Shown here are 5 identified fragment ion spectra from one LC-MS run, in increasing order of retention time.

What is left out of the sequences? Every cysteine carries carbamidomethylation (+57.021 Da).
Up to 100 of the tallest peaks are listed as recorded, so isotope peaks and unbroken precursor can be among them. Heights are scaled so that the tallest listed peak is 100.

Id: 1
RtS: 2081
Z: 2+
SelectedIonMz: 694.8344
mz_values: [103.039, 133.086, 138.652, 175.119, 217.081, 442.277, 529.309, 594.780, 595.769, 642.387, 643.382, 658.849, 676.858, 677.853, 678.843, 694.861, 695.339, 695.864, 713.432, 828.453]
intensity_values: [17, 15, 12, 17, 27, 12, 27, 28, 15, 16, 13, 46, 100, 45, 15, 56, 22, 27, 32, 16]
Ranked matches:
- TDETNDALSPAVR (0.99)
Modified residues: none
Elemental formula: C56H93N17O24
Theoretical neutral mass: 1387.6579 Da
Error: -2.7 ppm
Species: Vibrio anguillarum
Cleavage: one end was not made by the enzyme
Residues the ladder does not order: T1-D2, E3-N5, P10-V12
Identified fragments: {"175.119": "y(1)", "442.277": "y(4)", "529.309": "y(5)", "642.387": "y(6)", "713.432": "y(7)", "828.453": "y(8)", "217.081": "b(2)"}

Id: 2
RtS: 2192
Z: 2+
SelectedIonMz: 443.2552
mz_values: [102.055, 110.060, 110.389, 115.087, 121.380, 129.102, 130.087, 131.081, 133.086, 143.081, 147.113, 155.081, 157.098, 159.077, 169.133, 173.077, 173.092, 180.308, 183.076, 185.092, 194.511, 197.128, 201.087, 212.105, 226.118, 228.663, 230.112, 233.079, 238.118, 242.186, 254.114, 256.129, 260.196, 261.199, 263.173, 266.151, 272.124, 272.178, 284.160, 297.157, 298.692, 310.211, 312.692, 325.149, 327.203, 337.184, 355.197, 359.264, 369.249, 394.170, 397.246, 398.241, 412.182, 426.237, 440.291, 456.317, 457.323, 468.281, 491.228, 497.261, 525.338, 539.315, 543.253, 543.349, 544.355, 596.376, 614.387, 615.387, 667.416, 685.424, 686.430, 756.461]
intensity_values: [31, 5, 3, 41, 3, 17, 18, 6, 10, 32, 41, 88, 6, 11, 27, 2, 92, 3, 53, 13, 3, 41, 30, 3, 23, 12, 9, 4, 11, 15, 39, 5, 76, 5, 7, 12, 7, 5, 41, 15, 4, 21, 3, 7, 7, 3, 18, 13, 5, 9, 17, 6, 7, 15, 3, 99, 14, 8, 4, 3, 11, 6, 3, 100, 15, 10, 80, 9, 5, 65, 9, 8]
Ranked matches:
- EAAASPVLK (0.99)
Modified residues: none
Elemental formula: C39H68N10O13
Theoretical neutral mass: 884.4967 Da
Error: -1.0 ppm
Cleavage: one end was not made by the enzyme
Residues the ladder does not order: none
Identified fragments: {"147.113": "y(1)", "260.196": "y(2)", "359.264": "y(3)", "456.317": "y(4)", "228.663": "y(4)²⁺", "543.349": "y(5)", "272.178": "y(5)²⁺", "614.387": "y(6)", "685.424": "y(7)", "756.461": "y(8)", "201.087": "b(2)", "272.124": "b(3)", "129.102": "y(1)-H2O", "130.087": "y(1)-NH3", "242.186": "y(2)-H2O", "525.338": "y(5)-H2O", "263.173": "y(5)-H2O²⁺", "596.376": "y(6)-H2O", "298.692": "y(6)-H2O²⁺", "667.416": "y(7)-H2O", "183.076": "b(2)-H2O", "254.114": "b(3)-H2O", "325.149": "b(4)-H2O", "412.182": "b(5)-H2O", "102.055": "a(1)", "173.092": "a(2)", "115.087": "AA-CO internal", "131.081": "AS-CO internal", "143.081": "AA internal", "157.098": "SP-CO internal", "159.077": "AS internal", "169.133": "PV-CO internal", "185.092": "SP internal", "197.128": "PV internal", "212.105": "AAS-H2O internal", "230.112": "AAS internal", "238.118": "ASP-H2O internal", "256.129": "ASP internal", "266.151": "SPV-H2O internal", "284.160": "SPV internal", "310.211": "PVL internal", "355.197": "ASPV internal", "397.246": "SPVL internal", "261.199": "y(2) M+1", "457.323": "y(4) M+1", "544.355": "y(5) M+1", "615.387": "y(6) M+1", "686.430": "y(7) M+1"}

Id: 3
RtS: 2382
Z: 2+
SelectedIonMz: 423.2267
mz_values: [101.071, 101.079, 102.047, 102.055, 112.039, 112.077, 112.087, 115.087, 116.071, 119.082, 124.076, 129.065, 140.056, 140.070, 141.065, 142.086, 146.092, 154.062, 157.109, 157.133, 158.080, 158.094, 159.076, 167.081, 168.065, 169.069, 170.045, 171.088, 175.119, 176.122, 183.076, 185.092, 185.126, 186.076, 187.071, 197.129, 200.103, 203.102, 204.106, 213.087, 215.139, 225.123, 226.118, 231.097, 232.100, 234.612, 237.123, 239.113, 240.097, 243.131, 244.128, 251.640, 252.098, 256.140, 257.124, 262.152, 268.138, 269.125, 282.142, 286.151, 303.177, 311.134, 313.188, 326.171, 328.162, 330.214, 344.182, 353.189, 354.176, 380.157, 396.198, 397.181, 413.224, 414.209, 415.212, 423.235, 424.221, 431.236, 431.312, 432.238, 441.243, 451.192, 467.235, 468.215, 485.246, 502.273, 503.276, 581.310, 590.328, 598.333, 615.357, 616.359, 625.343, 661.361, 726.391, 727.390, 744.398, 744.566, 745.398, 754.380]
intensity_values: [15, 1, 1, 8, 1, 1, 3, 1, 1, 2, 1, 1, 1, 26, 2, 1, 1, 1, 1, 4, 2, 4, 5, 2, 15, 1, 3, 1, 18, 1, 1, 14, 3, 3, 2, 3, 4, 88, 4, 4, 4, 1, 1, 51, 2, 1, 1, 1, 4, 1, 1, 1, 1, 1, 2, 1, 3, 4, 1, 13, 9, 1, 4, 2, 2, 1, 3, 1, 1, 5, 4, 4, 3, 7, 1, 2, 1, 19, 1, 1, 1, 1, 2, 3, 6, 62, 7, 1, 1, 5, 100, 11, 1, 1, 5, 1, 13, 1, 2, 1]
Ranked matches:
- TELAQQR (0.98)
Modified residues: none
Elemental formula: C34H60N12O13
Theoretical neutral mass: 844.4403 Da
Error: -1.7 ppm
Cleavage: one end was not made by the enzyme
Residues the ladder does not order: none
Identified fragments: {"175.119": "y(1)", "303.177": "y(2)", "431.236": "y(3)", "502.273": "y(4)", "251.640": "y(4)²⁺", "615.357": "y(5)", "744.398": "y(6)", "231.097": "b(2)", "344.182": "b(3)", "157.109": "y(1)-H2O", "158.094": "y(1)-NH3", "286.151": "y(2)-NH3", "413.224": "y(3)-H2O", "414.209": "y(3)-NH3", "485.246": "y(4)-NH3", "598.333": "y(5)-NH3", "726.391": "y(6)-H2O", "213.087": "b(2)-H2O", "326.171": "b(3)-H2O", "203.102": "a(2)", "200.103": "AQ internal", "215.139": "EL-CO internal", "225.123": "EL-H2O internal", "243.131": "EL internal", "257.124": "QQ internal", "313.188": "LAQ internal", "328.162": "AQQ internal", "441.243": "LAQQ internal", "101.071": "immonium Q", "102.055": "immonium E", "112.087": "immonium R-NH3", "176.122": "y(1) M+1", "204.106": "a(2) M+1", "232.100": "b(2) M+1", "415.212": "y(3)-NH3 M+1", "432.238": "y(3) M+1", "503.276": "y(4) M+1", "616.359": "y(5) M+1", "727.390": "y(6)-H2O M+1", "745.398": "y(6) M+1"}

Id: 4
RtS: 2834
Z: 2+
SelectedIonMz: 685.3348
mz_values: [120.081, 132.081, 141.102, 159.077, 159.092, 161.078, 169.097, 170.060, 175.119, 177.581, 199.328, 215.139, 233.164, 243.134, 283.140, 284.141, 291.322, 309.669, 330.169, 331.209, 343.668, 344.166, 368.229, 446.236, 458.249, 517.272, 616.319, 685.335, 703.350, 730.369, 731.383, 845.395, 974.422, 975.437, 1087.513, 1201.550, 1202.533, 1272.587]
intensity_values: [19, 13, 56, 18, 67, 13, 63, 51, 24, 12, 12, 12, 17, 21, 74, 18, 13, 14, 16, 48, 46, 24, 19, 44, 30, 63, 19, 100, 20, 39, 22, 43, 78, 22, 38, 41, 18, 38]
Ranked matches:
- PANIEDNGTPWR (0.90)
Modified residues: none
Elemental formula: C59H88N18O20
Theoretical neutral mass: 1368.6422 Da
Error: +9.4 ppm
Species: Vibrio anguillarum
Cleavage: one end was not made by the enzyme
Residues the ladder does not order: G8-T9, P10-W11
Identified fragments: {"175.119": "y(1)", "458.249": "y(3)", "616.319": "y(5)", "730.369": "y(6)", "845.395": "y(7)", "974.422": "y(8)", "1087.513": "y(9)", "1201.550": "y(10)", "1272.587": "y(11)", "169.097": "b(2)", "283.140": "b(3)", "141.102": "a(2)", "159.077": "GT internal", "215.139": "IE-CO internal", "243.134": "IE internal", "284.141": "PW internal", "159.092": "immonium W"}

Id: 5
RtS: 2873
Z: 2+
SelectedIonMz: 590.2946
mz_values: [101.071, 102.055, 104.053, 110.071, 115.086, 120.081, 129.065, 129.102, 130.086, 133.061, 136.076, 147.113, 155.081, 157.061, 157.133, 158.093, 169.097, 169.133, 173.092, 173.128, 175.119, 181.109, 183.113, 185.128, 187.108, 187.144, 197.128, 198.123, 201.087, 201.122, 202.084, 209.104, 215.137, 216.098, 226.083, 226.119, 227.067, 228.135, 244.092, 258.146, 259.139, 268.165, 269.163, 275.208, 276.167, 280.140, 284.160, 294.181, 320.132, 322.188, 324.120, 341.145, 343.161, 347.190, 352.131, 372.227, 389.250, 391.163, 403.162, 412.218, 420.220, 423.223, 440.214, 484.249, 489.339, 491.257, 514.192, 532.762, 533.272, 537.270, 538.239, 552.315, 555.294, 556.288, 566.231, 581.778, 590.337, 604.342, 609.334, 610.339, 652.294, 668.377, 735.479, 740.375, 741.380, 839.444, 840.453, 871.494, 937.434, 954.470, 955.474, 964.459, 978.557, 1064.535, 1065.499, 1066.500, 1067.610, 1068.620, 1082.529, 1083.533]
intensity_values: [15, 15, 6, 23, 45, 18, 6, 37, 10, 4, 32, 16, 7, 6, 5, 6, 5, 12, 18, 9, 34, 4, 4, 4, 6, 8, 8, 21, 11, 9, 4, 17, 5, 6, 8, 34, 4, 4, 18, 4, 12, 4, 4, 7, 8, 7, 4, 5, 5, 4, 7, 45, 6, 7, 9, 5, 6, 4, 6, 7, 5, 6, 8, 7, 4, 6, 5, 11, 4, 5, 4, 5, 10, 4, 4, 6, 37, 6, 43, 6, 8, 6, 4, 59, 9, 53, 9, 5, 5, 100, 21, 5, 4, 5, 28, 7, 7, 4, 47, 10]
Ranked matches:
- PQDVMGYITR (0.99)
Modified residues: none
Elemental formula: C51H82N14O16S
Theoretical neutral mass: 1178.5754 Da
Error: -0.6 ppm
Cleavage: one end was not made by the enzyme
Residues the ladder does not order: none
Identified fragments: {"175.119": "y(1)", "276.167": "y(2)", "389.250": "y(3)", "552.315": "y(4)", "609.334": "y(5)", "740.375": "y(6)", "839.444": "y(7)", "954.470": "y(8)", "1082.529": "y(9)", "226.119": "b(2)", "341.145": "b(3)", "440.214": "b(4)", "158.093": "y(1)-NH3", "259.139": "y(2)-NH3", "372.227": "y(3)-NH3", "1065.499": "y(9)-NH3", "532.762": "y(9)-H2O²⁺", "324.120": "b(3)-NH3", "198.123": "a(2)", "412.218": "a(4)", "581.778": "precursor-NH3²⁺", "187.144": "IT-CO internal", "197.128": "IT-H2O internal", "215.137": "IT internal", "216.098": "QD-CO internal", "244.092": "QD internal", "343.161": "QDV internal", "352.131": "MGY internal", "403.162": "DVMG internal", "101.071": "immonium Q", "104.053": "immonium M", "136.076": "immonium Y", "610.339": "y(5) M+1", "741.380": "y(6) M+1", "840.453": "y(7) M+1", "955.474": "y(8) M+1", "1066.500": "y(9)-NH3 M+1", "1083.533": "y(9) M+1"}

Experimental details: Species in the dataset: Vibrio anguillarum and Elsinorevirus NO16. The study solves the cryo-EM structure of the non-tailed marine vibriophage NO16 and uses proteomics to identify the proteins in the virion. One run is the whole purified virion preparation. The other is a 60 kDa SDS-PAGE band excised to identify contaminants of the purification. Purified virions were digested with trypsin on S-Trap; a 60 kDa gel band was digested in-gel with trypsin. NanoLC on a C18 column, 47 min gradient, Orbitrap Exploris 240, DDA top 20, HCD, positive mode. Sample conditions: strain: NO16; material: purified virions; extract: S-Trap trypsin digestion; genome: MH730557. The peptides result from digestion with trypsin. Data were collected with HCD fragmentation on Orbitrap Exploris 240.